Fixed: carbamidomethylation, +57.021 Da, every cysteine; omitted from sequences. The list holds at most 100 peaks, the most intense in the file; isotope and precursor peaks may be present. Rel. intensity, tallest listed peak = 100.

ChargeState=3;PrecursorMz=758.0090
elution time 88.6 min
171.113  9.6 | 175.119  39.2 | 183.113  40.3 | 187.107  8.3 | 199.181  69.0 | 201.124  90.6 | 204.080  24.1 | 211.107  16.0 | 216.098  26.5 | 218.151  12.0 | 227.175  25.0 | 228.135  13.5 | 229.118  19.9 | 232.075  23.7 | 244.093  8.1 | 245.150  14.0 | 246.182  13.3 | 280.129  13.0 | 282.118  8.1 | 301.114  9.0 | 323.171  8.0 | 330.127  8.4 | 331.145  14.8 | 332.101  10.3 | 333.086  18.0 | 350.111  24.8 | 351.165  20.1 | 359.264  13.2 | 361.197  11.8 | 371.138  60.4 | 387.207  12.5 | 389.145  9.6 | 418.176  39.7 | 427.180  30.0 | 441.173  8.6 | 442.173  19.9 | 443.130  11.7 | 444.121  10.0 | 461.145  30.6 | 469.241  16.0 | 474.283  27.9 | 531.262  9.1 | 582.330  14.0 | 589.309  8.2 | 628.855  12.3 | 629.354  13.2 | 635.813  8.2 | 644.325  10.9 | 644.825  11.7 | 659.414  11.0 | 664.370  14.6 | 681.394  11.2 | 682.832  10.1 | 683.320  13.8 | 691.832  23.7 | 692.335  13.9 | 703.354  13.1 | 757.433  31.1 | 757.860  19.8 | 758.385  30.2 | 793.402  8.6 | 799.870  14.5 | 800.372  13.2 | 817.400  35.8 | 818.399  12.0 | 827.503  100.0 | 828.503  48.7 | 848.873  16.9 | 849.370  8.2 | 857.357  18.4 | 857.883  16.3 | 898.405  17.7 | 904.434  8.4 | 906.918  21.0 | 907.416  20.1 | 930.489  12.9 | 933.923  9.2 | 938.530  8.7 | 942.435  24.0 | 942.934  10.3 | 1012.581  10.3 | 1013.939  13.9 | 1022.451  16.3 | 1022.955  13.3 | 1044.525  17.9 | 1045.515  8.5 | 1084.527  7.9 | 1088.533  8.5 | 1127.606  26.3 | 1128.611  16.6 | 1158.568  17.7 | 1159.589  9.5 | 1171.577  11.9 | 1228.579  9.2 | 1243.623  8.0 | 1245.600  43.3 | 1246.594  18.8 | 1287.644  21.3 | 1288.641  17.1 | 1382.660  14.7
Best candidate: EVCAVDSEHSNNLNNDLWR (prob. 0.99)
Mods: only the fixed ones | Chemical formula: C93H142N30O35S | Calculated monoisotopic mass: 2270.9975 Da | Precursor error: +3.4 ppm | Share of listed intensity explained: 41% | Backbone bonds with an ion: 15 of 18 | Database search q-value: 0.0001 | Taxon: Caenorhabditis elegans | Neutral mass: 2271.005 Da | Residues whose order the peaks leave open: E1-V2, V5-D6, S7-E8
Fragment assignments: {"175.119": "y1", "201.124": "a2", "211.107": "b2-18", "229.118": "b2", "331.145": "internal VCA", "361.197": "y2", "371.138": "b3-18", "389.145": "b3", "441.173": "internal SEHS", "442.173": "b4-18", "474.283": "y3", "589.309": "y4", "682.832": "y11-18^2", "683.320": "y11-17^2", "691.832": "y11^2", "692.335": "y11^2+i", "703.354": "y5", "799.870": "y13^2", "800.372": "y13^2+i", "817.400": "y6", "818.399": "y6+i", "848.873": "y14-17^2", "849.370": "y14-17^2+i", "898.405": "y15-17^2", "906.918": "y15^2", "907.416": "y15^2+i", "930.489": "y7", "933.923": "y16-17^2", "942.435": "y16^2", "942.934": "y16^2+i", "1013.939": "y17-17^2", "1022.451": "y17^2", "1022.955": "y17^2+i", "1044.525": "y8", "1158.568": "y9", "1228.579": "y10-17", "1245.600": "y10", "1246.594": "y10+i", "1382.660": "y11"}

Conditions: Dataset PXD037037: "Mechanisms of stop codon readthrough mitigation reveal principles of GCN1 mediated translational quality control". Organisms in this study: Caenorhabditis elegans and Homo sapiens. Proteolytic enzyme: trypsin. The spectra come from Q Exactive HF, and fragmentation was by HCD.